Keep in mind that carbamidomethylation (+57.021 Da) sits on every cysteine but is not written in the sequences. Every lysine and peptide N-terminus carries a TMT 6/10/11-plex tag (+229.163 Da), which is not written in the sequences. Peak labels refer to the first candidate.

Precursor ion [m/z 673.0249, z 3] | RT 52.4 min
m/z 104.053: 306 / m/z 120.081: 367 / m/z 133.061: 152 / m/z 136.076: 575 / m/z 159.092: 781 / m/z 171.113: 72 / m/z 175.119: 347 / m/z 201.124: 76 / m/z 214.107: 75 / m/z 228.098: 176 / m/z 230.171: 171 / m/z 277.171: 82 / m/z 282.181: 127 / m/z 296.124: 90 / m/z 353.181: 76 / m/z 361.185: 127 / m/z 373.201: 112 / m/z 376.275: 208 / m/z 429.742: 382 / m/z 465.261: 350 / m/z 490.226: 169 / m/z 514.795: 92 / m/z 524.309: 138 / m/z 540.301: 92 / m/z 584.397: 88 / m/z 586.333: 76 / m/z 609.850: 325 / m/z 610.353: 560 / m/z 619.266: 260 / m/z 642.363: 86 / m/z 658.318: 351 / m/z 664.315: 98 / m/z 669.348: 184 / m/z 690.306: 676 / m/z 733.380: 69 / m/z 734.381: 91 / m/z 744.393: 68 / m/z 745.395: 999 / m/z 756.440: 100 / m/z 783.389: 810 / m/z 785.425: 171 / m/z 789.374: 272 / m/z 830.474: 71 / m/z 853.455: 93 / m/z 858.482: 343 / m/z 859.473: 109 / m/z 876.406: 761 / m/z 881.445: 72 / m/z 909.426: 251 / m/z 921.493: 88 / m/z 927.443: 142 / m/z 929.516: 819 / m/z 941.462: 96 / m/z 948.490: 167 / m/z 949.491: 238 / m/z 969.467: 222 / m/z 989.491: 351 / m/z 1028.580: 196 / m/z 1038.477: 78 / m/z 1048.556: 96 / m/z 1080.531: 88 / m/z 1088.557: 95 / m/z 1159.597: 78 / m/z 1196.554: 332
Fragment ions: y1 = 175.12; y3 = 361.19; y4 = 490.23; y5 = 619.27; y6 = 690.31; y7 = 789.37; y8 = 876.41; y9 = 989.49; y10 = 1088.56; y11 = 1159.60; b5 = 745.40; b6 = 858.48; b7 = 929.52; b8 = 1028.58; tag ion = 230.17
Sequences that fit:
#1 TVEDAIAVLSVAEEADR	0.99
Molecular formula: C83[13C]4H146N21[15N]O32 | Theoretical neutral mass: 2016.0578 Da | Precursor error: -2.4 ppm | Share of listed intensity explained: 37% | Bond coverage: 11 of 16 | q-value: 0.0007 | Taxon: Rattus norvegicus | Stretches of unproven order: T1-A5, A15-D16

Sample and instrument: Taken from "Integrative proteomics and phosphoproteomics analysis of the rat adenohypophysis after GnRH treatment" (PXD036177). This one is from Rattus norvegicus. Experimental condition: material: adenohypophysis; multiplexed conditions: negative control and GnRH (gonadorelin) treated. Proteins were cut into peptides with trypsin. How were the spectra acquired? On Q Exactive HF, using HCD.